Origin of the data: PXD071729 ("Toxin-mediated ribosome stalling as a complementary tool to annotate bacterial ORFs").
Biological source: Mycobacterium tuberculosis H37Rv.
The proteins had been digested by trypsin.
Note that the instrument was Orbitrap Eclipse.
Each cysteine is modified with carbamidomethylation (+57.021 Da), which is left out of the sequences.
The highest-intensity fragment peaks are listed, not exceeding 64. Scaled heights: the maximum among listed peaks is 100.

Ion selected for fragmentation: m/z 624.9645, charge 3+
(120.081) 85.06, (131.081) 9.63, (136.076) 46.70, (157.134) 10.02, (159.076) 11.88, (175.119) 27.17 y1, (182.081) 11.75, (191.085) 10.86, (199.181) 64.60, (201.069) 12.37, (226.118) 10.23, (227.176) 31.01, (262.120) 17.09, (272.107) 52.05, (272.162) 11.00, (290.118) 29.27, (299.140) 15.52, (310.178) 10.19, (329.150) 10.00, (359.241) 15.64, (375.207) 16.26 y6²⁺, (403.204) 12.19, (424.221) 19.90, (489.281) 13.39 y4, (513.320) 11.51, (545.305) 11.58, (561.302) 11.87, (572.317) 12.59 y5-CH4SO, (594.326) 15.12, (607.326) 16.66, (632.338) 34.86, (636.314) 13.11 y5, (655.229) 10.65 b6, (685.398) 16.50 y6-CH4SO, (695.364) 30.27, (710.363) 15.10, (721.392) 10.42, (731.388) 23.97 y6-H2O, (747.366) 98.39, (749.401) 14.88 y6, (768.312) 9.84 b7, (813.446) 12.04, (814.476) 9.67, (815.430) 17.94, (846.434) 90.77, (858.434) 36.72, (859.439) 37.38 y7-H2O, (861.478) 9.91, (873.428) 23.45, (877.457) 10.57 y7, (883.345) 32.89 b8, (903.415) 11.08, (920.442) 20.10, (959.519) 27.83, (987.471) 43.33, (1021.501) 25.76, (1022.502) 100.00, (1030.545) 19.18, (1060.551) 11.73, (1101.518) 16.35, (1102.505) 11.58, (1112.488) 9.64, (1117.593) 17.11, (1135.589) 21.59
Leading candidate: DHDTEGLDIQIM[Oxidation]SQVR
Estimated probability: 0.90
Elemental formula: C76H125N23O30S; Intensity explained: 16%; Bonds covered: 8 of 15; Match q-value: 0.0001; Protein's organism: Mycobacterium tuberculosis; Observed mass: 1871.872 Da; Residues the ladder does not order: D1-G6, S13-V15
Probable second peptide in the scan: MSALVDASDALR (2+), giving b3 290.118, y3 359.241, b4 403.204, y5 561.302, y6 632.338, y7 747.366, y8 846.434, y9 959.519, y11 1117.593